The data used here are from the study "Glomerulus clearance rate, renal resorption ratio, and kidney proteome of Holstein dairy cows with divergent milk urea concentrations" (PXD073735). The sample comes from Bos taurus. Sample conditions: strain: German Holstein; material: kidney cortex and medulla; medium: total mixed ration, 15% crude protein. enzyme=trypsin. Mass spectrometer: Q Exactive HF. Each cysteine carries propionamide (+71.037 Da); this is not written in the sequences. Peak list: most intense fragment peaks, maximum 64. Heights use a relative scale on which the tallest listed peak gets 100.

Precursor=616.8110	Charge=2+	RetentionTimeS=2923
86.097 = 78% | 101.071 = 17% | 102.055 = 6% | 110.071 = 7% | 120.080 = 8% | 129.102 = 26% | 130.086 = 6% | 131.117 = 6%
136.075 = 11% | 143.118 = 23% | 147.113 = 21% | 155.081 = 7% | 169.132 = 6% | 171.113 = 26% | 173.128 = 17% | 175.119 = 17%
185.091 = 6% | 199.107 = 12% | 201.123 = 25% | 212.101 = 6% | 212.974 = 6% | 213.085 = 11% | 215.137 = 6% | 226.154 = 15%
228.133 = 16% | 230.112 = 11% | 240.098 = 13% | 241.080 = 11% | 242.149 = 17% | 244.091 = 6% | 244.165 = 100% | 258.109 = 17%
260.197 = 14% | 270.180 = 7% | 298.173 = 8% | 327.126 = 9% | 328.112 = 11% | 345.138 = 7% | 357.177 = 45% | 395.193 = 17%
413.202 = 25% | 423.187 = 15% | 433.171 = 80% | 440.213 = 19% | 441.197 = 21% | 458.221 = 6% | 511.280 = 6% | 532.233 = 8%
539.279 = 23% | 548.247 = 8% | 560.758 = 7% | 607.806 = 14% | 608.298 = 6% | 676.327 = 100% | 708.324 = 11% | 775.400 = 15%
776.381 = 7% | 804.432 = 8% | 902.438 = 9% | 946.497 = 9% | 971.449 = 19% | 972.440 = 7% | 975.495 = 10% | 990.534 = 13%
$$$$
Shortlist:
* QESLVPGYDPK: 99%
Mass error: -0.8 ppm
Explained intensity: 65%
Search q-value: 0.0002
Source protein: Sodium-coupled monocarboxylate transporter 2 (SLC5A12, A7MBD8)
Position in protein: 592-602
Taxon: Bos taurus
Precursor neutral mass: 1231.607 Da
Order taken from the database: Q1-E2, P6-D9
Labelled peaks: 86.097 L/I immonium, 101.071 a1+, 102.055 E immonium, 129.102 y1-H2O+, 130.086 y1-NH3+, 136.075 Y immonium, 147.113 y1+, 155.081 int. PG, 173.128 int. SL-CO, 185.091 int. DP-CO, 201.123 int. SL, 213.085 int. DP, 226.154 y2-H2O+, 230.112 a2+, 240.098 b2-H2O+, 241.080 b2-NH3+, 244.165 y2+, 258.109 b2+, 327.126 b3-H2O+, 328.112 b3-NH3+, 345.138 b3+, 433.171 int. PGYD, 440.213 b4-H2O+, 441.197 b4-NH3+, 458.221 b4+, 539.279 b5-H2O+, 607.806 prec-H2O++, 608.298 prec-NH3++, 676.327 y6+, 775.400 y7+, 971.449 b9-H2O+, 972.440 b9-NH3+